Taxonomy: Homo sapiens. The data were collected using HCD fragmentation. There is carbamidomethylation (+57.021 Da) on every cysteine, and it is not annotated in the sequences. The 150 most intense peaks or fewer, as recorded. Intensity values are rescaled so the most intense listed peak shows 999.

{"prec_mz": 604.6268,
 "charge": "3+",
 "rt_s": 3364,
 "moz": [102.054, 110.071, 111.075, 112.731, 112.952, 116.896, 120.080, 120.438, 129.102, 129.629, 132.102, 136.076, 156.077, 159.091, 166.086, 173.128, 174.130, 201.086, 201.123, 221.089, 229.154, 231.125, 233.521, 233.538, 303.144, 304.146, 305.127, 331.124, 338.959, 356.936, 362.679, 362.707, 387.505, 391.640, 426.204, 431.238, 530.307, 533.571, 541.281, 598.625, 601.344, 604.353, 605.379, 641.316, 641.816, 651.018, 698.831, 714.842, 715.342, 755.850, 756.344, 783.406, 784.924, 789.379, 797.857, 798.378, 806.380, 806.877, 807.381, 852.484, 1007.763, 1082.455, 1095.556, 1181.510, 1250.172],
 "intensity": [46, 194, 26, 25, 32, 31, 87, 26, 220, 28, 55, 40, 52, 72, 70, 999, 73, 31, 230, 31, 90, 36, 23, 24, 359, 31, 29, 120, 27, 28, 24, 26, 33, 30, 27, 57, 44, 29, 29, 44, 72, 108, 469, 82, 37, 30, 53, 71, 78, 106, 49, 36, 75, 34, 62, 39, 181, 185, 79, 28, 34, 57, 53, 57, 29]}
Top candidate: SLTNDWEDHLAVKHF
Confidence: 99%
Modifications: none | Formula: C82H118N22O25 | Monoisotopic mass: 1810.8638 Da | Precursor mass error: -2.9 ppm | Backbone bonds with an ion: 10 of 14
Assigned peaks: 102.054 E immonium; 110.071 H immonium; 111.075 H immonium iso1; 120.080 F immonium; 159.091 W immonium; 166.086 y1; 173.128 a2; 174.130 a2 iso1; 201.123 b2; 303.144 y2; 304.146 y2 iso1; 331.124 int. TND; 431.238 y3; 530.307 y4; 598.625 precursor-H2O^3; 601.344 y5; 641.316 y10^2; 641.816 y10^2 iso1; 698.831 y11^2; 755.850 y12^2; 806.380 y13^2; 806.877 y13^2 iso1; 807.381 y13^2 iso2; 1095.556 y9